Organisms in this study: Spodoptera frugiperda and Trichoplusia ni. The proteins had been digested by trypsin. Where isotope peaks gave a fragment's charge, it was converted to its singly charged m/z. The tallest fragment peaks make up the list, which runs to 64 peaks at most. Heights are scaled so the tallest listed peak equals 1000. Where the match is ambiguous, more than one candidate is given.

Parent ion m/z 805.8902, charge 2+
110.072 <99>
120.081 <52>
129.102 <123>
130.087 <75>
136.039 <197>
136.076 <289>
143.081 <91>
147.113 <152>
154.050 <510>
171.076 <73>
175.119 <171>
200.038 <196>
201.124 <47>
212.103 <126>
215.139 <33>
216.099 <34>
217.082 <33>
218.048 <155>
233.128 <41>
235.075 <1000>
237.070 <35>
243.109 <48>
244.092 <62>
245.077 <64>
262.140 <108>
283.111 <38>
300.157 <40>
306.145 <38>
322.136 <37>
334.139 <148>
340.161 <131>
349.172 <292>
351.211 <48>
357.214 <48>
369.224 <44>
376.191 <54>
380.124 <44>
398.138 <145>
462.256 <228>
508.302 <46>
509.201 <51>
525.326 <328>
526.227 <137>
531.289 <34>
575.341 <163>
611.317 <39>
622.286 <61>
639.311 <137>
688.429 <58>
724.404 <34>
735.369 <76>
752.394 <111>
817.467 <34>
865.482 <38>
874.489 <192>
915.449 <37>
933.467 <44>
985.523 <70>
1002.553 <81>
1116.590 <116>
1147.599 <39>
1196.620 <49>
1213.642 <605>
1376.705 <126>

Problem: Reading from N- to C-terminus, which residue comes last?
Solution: Lysine, K.

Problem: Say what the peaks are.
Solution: {"147.11": "y1 +K", "262.14": "y2 +D", "349.17": "y3 +S", "462.26": "y4 +L", "575.34": "y5 +I", "688.43": "y6 +I", "817.47": "y7 +E", "874.49": "y8 +G", "1002.55": "y9 +Q", "1116.59": "y10 +N", "1213.64": "y11 +P", "1376.71": "y12 +Y", "235.08": "b2 +SM(+15.99)", "398.14": "b3 +Y", "129.10": "y1-H2O", "130.09": "y1-NH3", "985.52": "y9-NH3", "1196.62": "y11-NH3", "171.08": "b2-CH4SO", "334.14": "b3-CH4SO", "380.12": "b3-H2O", "201.12": "internal-LS", "212.10": "internal-PN", "243.11": "internal-NQ", "300.16": "internal-GEI", "340.16": "internal-PNQ", "526.23": "internal-PNQGE", "639.31": "internal-PNQGEI", "136.08": "Y immonium"}

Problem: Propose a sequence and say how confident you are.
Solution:
* SM(+15.99)YPNQGEIILSDK, 99%